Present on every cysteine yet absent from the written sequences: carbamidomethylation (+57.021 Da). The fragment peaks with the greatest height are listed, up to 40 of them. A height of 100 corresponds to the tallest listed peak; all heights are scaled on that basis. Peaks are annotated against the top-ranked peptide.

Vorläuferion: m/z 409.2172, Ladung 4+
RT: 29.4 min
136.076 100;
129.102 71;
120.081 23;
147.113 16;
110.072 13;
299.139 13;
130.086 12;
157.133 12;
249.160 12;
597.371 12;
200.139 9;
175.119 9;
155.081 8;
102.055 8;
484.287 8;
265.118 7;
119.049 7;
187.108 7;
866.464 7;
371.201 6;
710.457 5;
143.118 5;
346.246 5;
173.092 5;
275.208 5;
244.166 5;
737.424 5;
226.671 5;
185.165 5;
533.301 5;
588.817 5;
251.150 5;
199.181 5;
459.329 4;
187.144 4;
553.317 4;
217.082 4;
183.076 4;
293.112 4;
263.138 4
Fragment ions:
147.113 → y1
275.208 → y2
346.246 → y3
459.329 → y4
737.424 → y6
866.464 → y7
533.301 → y9++
129.102 → y1-H2O
130.086 → y1-NH3
588.817 → y10-H2O++
249.160 → a2
102.055 → immonium E
136.076 → immonium Y
Assignment: LYYEAKEYDLAKK, 0.99
Elemental formula: C77H116N16O23 | Share of listed intensity explained: 56% | Bonds covered: 7 of 12

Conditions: Source species: Homo sapiens. Sample conditions: material: peripheral blood mononuclear cells; treatment: inflammatory stimulation plus dexamethasone; extract: nuclear proteins; method: Q Exactive LC-MS/MS. Proteins were cut into peptides with trypsin. For these spectra the fragmentation method was HCD.